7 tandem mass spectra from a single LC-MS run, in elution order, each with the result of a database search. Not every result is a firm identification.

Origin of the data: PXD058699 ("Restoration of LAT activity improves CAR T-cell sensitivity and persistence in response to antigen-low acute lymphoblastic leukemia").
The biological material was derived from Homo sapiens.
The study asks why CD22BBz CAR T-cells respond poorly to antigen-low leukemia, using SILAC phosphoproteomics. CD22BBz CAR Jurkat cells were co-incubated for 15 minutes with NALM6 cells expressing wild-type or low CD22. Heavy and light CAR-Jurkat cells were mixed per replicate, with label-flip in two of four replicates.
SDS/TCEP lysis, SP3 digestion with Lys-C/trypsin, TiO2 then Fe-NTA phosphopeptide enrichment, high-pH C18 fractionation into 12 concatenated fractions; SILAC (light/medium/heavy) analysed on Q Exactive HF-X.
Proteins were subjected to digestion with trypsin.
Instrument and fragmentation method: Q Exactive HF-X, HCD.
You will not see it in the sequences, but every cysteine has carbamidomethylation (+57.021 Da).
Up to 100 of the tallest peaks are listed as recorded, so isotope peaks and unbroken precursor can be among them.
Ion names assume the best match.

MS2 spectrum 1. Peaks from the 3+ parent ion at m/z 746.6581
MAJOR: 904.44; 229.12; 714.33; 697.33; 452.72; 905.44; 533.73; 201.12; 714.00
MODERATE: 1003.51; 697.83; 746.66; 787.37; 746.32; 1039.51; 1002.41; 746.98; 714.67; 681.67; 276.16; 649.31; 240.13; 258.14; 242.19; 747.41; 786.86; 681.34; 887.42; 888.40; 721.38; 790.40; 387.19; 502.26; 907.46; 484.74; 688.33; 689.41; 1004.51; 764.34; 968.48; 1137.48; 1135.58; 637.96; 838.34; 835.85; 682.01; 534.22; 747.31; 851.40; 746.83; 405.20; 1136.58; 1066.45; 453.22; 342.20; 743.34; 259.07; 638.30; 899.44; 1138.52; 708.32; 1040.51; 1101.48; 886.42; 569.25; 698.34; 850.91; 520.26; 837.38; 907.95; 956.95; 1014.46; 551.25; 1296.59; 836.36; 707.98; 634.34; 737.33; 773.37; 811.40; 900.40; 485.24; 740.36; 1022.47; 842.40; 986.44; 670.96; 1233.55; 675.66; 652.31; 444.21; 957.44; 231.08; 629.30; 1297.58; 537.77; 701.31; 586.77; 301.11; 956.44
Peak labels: y2 (276.16); y3 (405.20); y5 (634.34); y6 (721.38); y8 (1002.41); y9 (1101.48); y9^2 (551.25); y10^2 (586.77); y12^2 (701.31); b2 (229.12); b3 (342.20); b7 (837.38); b9 (1066.45); b9^2 (533.73); b10 (1137.48); b10^2 (569.25); y2-H2O (258.14); y3-H2O (387.19); y7-H3PO4 (790.40); y8-H3PO4 (904.44); y8-H3PO4^2 (452.72); y9-H3PO4 (1003.51); y9-H3PO4^2 (502.26); y10-H3PO4^2 (537.77); y12-H3PO4^2 (652.31); y15-H3PO4^2 (835.85); y17-H3PO4^2 (956.44); b9-H3PO4 (968.48); b9-H3PO4^2 (484.74); b10-H3PO4 (1039.51); b10-H3PO4^2 (520.26); a2 (201.12); precursor-H3PO4^3 (714.00); precursor^3 (746.66); int LK (242.19); int AND (301.11); y8-H3PO4^2 13C (453.22); b9-H3PO4^2 13C (485.24); precursor-H3PO4^3 13C (714.33); precursor-H3PO4^3 13C2 (714.67); y15-H3PO4^2 13C (836.36); y8-H3PO4 13C (905.44); y17-H3PO4^2 13C (956.95); y9-H3PO4 13C (1004.51); b10-H3PO4 13C (1040.51)
Shortlist: {"VELKS[Phospho]EANDAVNS[Phospho]STKEEK": "probable, 95%", "VELKS[Phospho]EANDAVNSS[Phospho]TKEEK": "outside chance, 5%"}
PTMs: phosphorylation on S5 and phosphorylation on S13
Bonds covered: 10 of 18
Neutral mass: 2236.952 Da

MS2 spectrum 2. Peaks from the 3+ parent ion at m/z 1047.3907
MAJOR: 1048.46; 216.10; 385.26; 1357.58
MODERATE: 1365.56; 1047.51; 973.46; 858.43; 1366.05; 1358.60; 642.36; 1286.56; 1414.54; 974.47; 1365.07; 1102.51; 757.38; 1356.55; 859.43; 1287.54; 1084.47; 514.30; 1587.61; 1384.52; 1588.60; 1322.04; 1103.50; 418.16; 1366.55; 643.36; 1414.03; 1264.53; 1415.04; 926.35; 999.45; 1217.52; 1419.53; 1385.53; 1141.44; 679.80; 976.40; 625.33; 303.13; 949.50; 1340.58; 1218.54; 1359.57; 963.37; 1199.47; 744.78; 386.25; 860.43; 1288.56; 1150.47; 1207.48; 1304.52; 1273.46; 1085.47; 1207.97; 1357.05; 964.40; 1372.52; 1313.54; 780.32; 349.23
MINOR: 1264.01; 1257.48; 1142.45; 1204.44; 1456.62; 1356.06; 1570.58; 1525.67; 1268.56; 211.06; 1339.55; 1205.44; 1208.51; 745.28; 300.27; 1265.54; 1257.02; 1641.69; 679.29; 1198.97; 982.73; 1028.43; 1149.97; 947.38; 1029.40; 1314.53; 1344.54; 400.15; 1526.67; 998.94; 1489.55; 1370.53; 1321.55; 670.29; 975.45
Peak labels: y3 (385.26); y4 (514.30); y5 (642.36); y6 (757.38); y7 (858.43); y8 (973.46); y9 (1102.51); y10 (1217.52); y11 (1384.52); b2 (216.10); b3 (303.13); b4 (418.16); b10 (1141.44); b11 (1304.52); b12 (1419.53); y5-NH3 (625.33); y9-H2O (1084.47); y11-H3PO4 (1286.56); y12-H3PO4 (1357.58); y12-H3PO4^2 (679.29); y20-H3PO4^2 (1198.97); y23-H3PO4^2 (1370.53); y24-H3PO4^2 (1414.03); b4-H2O (400.15); b13-H3PO4^2 (744.78); b14-H3PO4 (1587.61); precursor^2 (1570.58); y5 13C (643.36); b13-H3PO4^2 13C (745.28); y7 13C (859.43); y7 13C2 (860.43); y8 13C (974.47); y9-H2O 13C (1085.47); y20-H3PO4^2 13C (1199.47); y12-H3PO4 13C (1358.60); y11 13C (1385.53); y24-H3PO4^2 13C (1414.54); y24-H3PO4^2 13C2 (1415.04); b14-H3PO4 13C (1588.60)
Shortlist: {"SQSDLDDQHDYDS[Phospho]VAS[Phospho]DEDTDQEPLR": "secure, 99%"}
PTMs: phosphorylation on S13 and phosphorylation on S16
Bonds covered: 15 of 25
Neutral mass: 3139.150 Da

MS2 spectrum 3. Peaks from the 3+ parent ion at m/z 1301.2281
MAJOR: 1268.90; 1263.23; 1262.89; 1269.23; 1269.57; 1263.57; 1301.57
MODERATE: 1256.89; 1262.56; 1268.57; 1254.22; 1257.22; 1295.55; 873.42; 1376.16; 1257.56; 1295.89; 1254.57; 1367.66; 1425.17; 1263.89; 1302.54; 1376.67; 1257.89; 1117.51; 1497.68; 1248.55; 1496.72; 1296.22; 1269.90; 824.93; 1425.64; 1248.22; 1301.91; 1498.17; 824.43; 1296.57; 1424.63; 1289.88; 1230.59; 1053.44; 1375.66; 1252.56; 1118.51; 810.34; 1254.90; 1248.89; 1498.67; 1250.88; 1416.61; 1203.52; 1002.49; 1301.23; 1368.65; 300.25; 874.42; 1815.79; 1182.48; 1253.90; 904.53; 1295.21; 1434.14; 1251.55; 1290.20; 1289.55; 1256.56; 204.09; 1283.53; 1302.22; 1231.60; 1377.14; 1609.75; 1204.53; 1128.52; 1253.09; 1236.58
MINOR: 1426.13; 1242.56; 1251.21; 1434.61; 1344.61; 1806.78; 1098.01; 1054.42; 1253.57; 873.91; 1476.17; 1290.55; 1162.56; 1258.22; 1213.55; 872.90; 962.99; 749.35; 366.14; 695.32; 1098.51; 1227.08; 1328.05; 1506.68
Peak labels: y8 (1002.49); y9 (1117.51); y10 (1230.59); y11 (1367.66); y12 (1496.72); y13 (1609.75); y18^2 (1098.01); y32^3 (1258.22); b6 (695.32); b7 (810.34); b10 (1053.44); b11 (1182.48); b12 (1283.53); b31^2 (1806.78); y23-H3PO4^2 (1376.16); y23-NH3^2 (1416.61); y26-H3PO4^2 (1497.68); b23-NH3^2 (1328.05); precursor-H3PO4^3 (1268.57); precursor-H2O^3 (1295.21); precursor-NH3^3 (1295.55); precursor^3 (1301.23); y18^2 13C (1098.51); y9 13C (1118.51); y10 13C (1231.60); precursor-H3PO4^3 13C (1268.90); precursor-H3PO4^3 13C2 (1269.23); precursor-H3PO4^3 13C3 (1269.57); precursor-NH3^3 13C (1295.89); precursor-NH3^3 13C2 (1296.22); precursor-NH3^3 13C3 (1296.57); y11 13C (1368.65)
Shortlist: {"ELNSNHDGADETS[Phospho]EKEQQEAIEHIDEVQNEIDR": "favoured, 70%", "ELNSNHDGADET[Phospho]SEKEQQEAIEHIDEVQNEIDR": "outside chance, 30%"}
Neutral mass: 3900.662 Da

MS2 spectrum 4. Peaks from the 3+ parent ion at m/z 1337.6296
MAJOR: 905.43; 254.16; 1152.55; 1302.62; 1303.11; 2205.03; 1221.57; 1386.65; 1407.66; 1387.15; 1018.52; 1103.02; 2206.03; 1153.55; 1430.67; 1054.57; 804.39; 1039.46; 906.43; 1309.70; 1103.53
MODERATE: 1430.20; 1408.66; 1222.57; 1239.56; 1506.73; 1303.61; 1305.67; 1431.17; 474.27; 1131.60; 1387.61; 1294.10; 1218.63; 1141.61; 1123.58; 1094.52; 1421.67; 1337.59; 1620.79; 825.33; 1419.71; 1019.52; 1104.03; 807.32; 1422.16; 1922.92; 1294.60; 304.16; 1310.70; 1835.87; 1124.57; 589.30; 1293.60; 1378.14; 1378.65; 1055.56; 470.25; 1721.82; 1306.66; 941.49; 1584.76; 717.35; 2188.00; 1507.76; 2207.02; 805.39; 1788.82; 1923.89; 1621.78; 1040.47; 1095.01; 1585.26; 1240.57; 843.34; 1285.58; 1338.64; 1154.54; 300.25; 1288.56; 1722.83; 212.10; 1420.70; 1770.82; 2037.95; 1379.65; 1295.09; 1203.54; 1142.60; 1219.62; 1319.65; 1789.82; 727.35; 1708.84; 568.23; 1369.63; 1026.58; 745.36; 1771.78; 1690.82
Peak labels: y2 (304.16); y4 (474.27); y5 (589.30); y6 (717.35); y7 (804.39); y8 (905.43); y9 (1018.52); y10 (1131.60); y11 (1218.63); y12 (1305.67); y13 (1419.71); y14 (1506.73); y15 (1620.79); y16 (1721.82); y17 (1835.87); y18 (1922.92); y21 (2205.03); y21^2 (1103.02); y25^2 (1302.62); y27^2 (1386.65); y31^2 (1584.76); b2 (254.16); b4 (568.23); b7 (843.34); b9 (1039.46); b10 (1152.55); b11 (1239.56); b13 (1407.66); y21-NH3 (2188.00); y21-NH3^2 (1094.52); y25-H2O^2 (1293.60); y27-NH3^2 (1378.14); y28-NH3^2 (1421.67); b4-H3PO4 (470.25); b7-H3PO4 (745.36); b7-H2O (825.33); b9-H3PO4 (941.49); b10-H3PO4 (1054.57); b11-H3PO4 (1141.61); b11-H2O (1221.57); b13-H3PO4 (1309.70); b17-H3PO4 (1708.84); b17-H2O (1788.82); int PN (212.10); y7 13C (805.39); y8 13C (906.43); y9 13C (1019.52); b9 13C (1040.47); b10-H3PO4 13C (1055.56); y21-NH3^2 13C (1095.01); y21^2 13C (1103.53); y21^2 13C2 (1104.03); b11-H3PO4 13C (1142.60); b10 13C (1153.55); y11 13C (1219.62); b11-H2O 13C (1222.57); b11 13C (1240.57); y25-H2O^2 13C (1294.10); y25-H2O^2 13C2 (1294.60); y25-H2O^2 13C3 (1295.09); y25^2 13C (1303.11); y25^2 13C2 (1303.61); b13-H3PO4 13C (1310.70); y27-NH3^2 13C (1378.65); y27^2 13C (1387.15); b13 13C (1408.66); y13 13C (1420.70); y28-NH3^2 13C (1422.16); y31^2 13C (1585.26); y16 13C (1722.83); b17-H2O 13C (1789.82); y21 13C (2206.03); y21 13C2 (2207.02)
Shortlist: {"RPS[Phospho]FSSTPVISPAPNSTPANSNTNSNSSLITSQDAVER": "probable, 95%"}
PTMs: phosphorylation on S3
Bonds covered: 24 of 37
Neutral mass: 4009.867 Da

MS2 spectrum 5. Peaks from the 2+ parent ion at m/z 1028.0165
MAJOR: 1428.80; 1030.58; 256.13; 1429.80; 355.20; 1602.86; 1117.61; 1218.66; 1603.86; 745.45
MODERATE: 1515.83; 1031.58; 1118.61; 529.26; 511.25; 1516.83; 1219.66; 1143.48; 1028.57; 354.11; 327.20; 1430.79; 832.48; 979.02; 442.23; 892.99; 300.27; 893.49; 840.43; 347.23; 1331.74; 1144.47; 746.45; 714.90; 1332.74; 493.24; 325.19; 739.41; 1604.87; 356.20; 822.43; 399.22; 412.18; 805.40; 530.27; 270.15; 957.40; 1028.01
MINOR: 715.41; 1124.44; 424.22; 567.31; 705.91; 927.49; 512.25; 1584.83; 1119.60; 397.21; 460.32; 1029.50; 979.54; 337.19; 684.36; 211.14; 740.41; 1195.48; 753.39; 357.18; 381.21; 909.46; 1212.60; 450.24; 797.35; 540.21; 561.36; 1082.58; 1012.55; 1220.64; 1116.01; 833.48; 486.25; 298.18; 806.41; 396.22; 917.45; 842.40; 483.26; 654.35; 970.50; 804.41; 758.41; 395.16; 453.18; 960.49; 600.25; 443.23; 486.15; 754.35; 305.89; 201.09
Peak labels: y3 (347.23); y4 (460.32); y5 (561.36); y7 (745.45); y8 (832.48); y10 (1030.58); y11 (1117.61); y12 (1218.66); y13 (1331.74); y14 (1428.80); y14^2 (714.90); y15 (1515.83); y16 (1602.86); b3 (354.11); b4 (453.18); b5 (540.21); y18-H3PO4^2 (892.99); b3-H3PO4 (256.13); b4-H3PO4 (355.20); b5-H3PO4 (442.23); b6-H3PO4 (529.26); b10-H3PO4 (927.49); b13-H3PO4 (1212.60); precursor-H3PO4^2 (979.02); precursor^2 (1028.01); int PL (211.14); int SPL (298.18); int SPLT (399.22); int PSTLS (486.25); b4-H3PO4 13C (356.20); b5-H3PO4 13C (443.23); b6-H3PO4 13C (530.27); y7 13C (746.45); y8 13C (833.48); y18-H3PO4^2 13C (893.49); y10 13C (1031.58); y11 13C (1118.61); y12 13C (1219.66); y13 13C (1332.74); y14 13C (1429.80); y15 13C (1516.83); y16 13C (1603.86); y16 13C2 (1604.87)
Shortlist: {"TAT[Phospho]VSSPLTSPTSPSTLSLK": "uncertain, 55%", "T[Phospho]ATVSSPLTSPTSPSTLSLK": "uncertain, 45%"}
Neutral mass: 2054.018 Da

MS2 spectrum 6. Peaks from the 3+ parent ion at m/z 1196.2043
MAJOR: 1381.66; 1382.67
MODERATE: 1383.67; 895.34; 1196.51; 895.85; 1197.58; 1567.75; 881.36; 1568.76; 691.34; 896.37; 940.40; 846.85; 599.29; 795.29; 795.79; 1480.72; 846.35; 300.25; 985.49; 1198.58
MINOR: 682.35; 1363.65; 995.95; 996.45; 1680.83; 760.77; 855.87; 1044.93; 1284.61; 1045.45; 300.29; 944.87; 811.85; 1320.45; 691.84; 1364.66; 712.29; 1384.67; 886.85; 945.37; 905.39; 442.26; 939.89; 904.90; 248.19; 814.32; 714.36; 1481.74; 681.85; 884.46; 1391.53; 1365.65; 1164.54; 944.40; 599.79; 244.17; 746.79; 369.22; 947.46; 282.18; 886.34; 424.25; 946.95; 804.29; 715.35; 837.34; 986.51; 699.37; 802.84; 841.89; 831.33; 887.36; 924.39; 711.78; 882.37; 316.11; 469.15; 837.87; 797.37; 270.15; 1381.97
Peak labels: y2 (244.17); y4 (442.26); y6 (699.37); y8 (884.46); y9 (985.49); y11^2 (599.29); y12 (1284.61); y13 (1381.66); y13^2 (691.34); y14 (1480.72); y15 (1567.75); y16 (1680.83); b10 (1320.45); b12^2 (760.77); b13^2 (804.29); y4-H2O (424.25); y6-NH3 (682.35); y13-H2O (1363.65); b6-H3PO4 (714.36); b7-H3PO4 (881.36); b12-H3PO4^2 (711.78); b13-H2O^2 (795.29); b14-H3PO4^2 (811.85); b15-H2O^2 (895.34); b16-H3PO4^2 (904.90); b16-H2O^2 (944.87); b18-H2O^2 (1044.93); int EDA (316.11); y11^2 13C (599.79); y13^2 13C (691.84); b13-H2O^2 13C (795.79); b15-H2O^2 13C (895.85); b16-H2O^2 13C (945.37); y13-H2O 13C (1364.66); y13 13C (1382.67); y13 13C2 (1383.67); y13 13C3 (1384.67); y15 13C (1568.76)
Shortlist: {"YPDRS[Phospho]LS[Phospho]PEDAESLSVLSVPSPDTANQEPTPK": "secure, 99%"}
PTMs: phosphorylation on S5 and phosphorylation on S7
Bonds covered: 14 of 31
Neutral mass: 3585.591 Da

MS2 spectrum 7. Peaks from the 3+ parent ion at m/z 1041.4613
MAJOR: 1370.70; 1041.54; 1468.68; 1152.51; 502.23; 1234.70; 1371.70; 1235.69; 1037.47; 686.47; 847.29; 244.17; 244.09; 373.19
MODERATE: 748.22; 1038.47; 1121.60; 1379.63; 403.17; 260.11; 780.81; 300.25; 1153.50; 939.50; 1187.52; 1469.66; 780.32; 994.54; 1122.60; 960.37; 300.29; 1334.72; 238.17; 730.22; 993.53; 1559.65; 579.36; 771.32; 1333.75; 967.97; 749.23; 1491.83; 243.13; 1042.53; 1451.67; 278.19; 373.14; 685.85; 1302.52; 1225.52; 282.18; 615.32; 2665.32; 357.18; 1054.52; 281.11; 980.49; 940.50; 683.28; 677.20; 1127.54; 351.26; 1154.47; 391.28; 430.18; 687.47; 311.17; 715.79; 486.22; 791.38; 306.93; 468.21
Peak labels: y2 (244.17); y8 (1037.47); y9 (1152.51); y11 (1379.63); b2 (244.09); b3 (357.18); b4 (486.22); b10 (1187.52); b11 (1302.52); b12^2 (715.79); b13 (1559.65); b13^2 (780.32); y8-H3PO4 (939.50); y9-H3PO4 (1054.52); b4-H2O (468.21); b13-H2O^2 (771.32); int DQE (373.14); y8-H3PO4 13C (940.50); y8 13C (1038.47); y9 13C (1153.50)
Shortlist: {"ENIEKDEDDVDQELANIDPTWIES[Phospho]PK": "probable, 85%", "ENIEKDEDDVDQELANIDPT[Phospho]WIESPK": "outside chance, 5%"}
PTMs: phosphorylation on S24
Bonds covered: 11 of 25
Neutral mass: 3121.362 Da